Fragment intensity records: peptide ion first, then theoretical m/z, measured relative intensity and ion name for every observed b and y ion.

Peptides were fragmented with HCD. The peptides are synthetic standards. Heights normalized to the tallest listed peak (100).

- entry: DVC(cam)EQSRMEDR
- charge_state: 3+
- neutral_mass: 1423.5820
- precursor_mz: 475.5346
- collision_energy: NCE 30
mz,Intensity,label
175.1190,12,y1
215.1026,5,b2
290.1459,6,y2
397.1847,2,y6++
461.2140,9,y7++
525.7353,19,y8++
550.2289,1,y4
605.7506,100,y9++
655.2848,2,y10++

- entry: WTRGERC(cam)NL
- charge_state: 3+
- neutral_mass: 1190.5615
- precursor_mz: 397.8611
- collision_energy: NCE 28
mz,Intensity,label
132.1019,3,y1
393.7039,1,b6++
406.1755,1,y3
452.7245,4,y7++
473.7192,3,b7++
503.2484,100,y8++
530.7407,47,b8++
562.2766,1,y4
630.2994,1,b5
691.3192,1,y5
748.3406,4,y6

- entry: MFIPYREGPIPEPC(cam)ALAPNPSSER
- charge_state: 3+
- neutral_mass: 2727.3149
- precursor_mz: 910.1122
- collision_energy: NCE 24
mz,Intensity,label
175.1190,6,y1
279.1162,58,b2
392.2002,16,b3
393.6907,18,y7++
546.2708,6,b9++
575.2784,11,y5
649.8115,100,y12++
762.8592,71,y14++
786.3741,88,y7
857.4112,46,y8
879.9207,11,b15++
970.4952,20,y9
971.9813,7,b17++
1041.5323,14,y10
1169.0682,77,y21++
1169.5715,81,b21++
1201.5630,6,y11
1204.6183,80,b10
1225.6102,14,y22++
1298.6157,35,y12
1430.7137,33,b12
1524.7111,11,y14

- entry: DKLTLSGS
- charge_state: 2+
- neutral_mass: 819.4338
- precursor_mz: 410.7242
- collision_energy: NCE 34
mz,Intensity,label
106.0499,100,y1
163.0713,65,y2
244.1292,26,b2
250.1034,17,y3
357.2133,28,b3
363.1874,7,y4
458.2609,36,b4
464.2351,2,y5
571.3450,19,b5
658.3770,7,b6
715.3985,5,b7